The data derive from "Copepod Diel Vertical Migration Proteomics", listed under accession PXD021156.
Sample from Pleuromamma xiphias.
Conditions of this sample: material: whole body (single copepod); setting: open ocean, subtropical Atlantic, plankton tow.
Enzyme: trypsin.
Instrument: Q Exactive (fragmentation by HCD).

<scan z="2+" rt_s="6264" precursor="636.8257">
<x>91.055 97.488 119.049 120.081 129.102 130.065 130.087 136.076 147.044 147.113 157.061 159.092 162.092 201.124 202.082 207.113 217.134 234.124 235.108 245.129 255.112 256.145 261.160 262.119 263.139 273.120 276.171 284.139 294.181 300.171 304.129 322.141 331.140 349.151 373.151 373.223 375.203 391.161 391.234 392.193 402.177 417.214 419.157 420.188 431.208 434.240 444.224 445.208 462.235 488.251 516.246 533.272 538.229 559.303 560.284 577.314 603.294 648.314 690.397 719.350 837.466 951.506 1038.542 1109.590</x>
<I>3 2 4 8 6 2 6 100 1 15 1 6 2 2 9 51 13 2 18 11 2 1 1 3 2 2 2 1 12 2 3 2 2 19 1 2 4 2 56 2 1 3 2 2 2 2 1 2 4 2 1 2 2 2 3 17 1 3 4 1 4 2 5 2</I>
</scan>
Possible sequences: unknown
Precursor neutral mass: 1271.637 Da